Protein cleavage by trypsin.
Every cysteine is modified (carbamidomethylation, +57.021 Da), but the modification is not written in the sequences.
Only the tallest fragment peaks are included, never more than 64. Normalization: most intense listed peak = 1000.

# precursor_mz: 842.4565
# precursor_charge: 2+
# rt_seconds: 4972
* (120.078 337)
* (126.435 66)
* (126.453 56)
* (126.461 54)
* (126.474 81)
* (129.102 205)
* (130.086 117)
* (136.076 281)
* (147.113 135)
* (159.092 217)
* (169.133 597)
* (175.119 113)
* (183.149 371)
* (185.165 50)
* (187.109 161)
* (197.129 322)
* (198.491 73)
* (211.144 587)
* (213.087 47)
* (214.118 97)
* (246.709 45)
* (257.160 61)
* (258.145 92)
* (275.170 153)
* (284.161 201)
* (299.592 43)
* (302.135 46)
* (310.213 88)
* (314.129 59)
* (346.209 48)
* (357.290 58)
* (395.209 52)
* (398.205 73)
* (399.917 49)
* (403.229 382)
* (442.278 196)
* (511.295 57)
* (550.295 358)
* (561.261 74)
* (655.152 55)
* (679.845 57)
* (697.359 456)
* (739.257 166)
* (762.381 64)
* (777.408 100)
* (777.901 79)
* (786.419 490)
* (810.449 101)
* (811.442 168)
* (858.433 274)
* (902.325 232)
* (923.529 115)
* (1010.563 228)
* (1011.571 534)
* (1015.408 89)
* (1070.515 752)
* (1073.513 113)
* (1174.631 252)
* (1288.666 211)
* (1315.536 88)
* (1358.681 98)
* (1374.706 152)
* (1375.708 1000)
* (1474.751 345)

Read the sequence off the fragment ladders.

Given a precursor m/z of 842.4565 and a charge of 2+, the neutral mass equals 1682.898 Da.

y ladder, read from the C-terminal end, beginning with water plus a proton (19.018):
y1 147.113: +128.095 = K
y2 275.170: +128.057 = Q
y3 346.209: +71.039 = A
y4 403.229: +57.020 = G
y5 550.295: +147.066 = F
y6 697.359: +147.064 = F
y7 810.449: +113.090 = L/I
y8 923.529: +113.080 = L/I
y9 1010.563: +87.034 = S
y? 1374.706: +364.143 = a gap, not read here
MH+ - last y ion: 309.20 = a gap, not read here

From a start of one proton (1.007), the b ions read from the N-terminal end:
b2 211.144: +210.137 = a gap that could be L/I + P
b3 310.213: +99.069 = V
b5 511.295: +201.082 = a gap that could be N + S

Joining the ladders at b 511.295 and y 1010.563: 163.05 = Y

Together the steps give [210.137]V[201.082]YSLLFFGAQK, with each open stretch written as its mass. I and L are not distinguished.

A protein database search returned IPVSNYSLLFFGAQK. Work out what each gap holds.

- IP: calculated 210.137, observed 210.137
- SN: calculated 201.075, observed 201.082
Calculated mass 1682.903 Da; observed 1682.898 Da.

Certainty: 0.99
Marked peaks: y1 at 147.113, y2 at 275.170, y3 at 346.209, y4 at 403.229, y5 at 550.295, y6 at 697.359, y7 at 810.449, y8 at 923.529, y9 at 1010.563, y12 at 1374.706, b2 at 211.144, b3 at 310.213, b5 at 511.295, y1-H2O at 129.102, y1-NH3 at 130.086, y2-H2O at 257.160, y2-NH3 at 258.145, y14-NH3++ at 777.408, a2 at 183.149, PVS internal at 284.161, PVSN internal at 398.205, PVSNY internal at 561.261, imm(Y) at 136.076